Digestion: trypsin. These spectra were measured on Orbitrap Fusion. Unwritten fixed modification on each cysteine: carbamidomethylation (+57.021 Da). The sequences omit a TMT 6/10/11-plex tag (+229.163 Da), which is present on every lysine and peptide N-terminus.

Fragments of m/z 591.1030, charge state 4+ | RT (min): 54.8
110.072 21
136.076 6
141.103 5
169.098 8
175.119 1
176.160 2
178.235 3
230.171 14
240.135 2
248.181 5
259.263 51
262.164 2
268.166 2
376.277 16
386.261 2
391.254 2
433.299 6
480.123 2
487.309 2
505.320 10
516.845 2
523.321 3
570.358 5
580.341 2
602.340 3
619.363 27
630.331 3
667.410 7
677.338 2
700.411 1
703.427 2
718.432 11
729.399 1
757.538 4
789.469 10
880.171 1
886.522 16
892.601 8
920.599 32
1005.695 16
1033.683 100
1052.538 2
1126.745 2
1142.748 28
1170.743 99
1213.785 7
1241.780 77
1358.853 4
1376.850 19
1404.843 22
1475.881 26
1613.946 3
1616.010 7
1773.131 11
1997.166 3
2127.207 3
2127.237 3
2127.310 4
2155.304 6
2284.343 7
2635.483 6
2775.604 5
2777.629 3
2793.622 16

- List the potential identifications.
  1) KIGYLHAYAPAVNEK (confidence 99%)

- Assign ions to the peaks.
  110.072,imm(H)
136.076,imm(Y)
141.103,int. AP-CO
169.098,int. AP
230.171,whole tag
240.135,int. APA
268.166,int. PAV
376.277,y1
487.309,y2-H2O
505.320,y2
602.340,y3-NH3
619.363,y3
718.432,y4
757.538,b3
789.469,y5
886.522,y6
892.601,a4
920.599,b4
1005.695,a5
1033.683,b5
1142.748,a6
1170.743,b6
1213.785,a7
1241.780,b7
1376.850,a8
1404.843,b8
1475.881,b9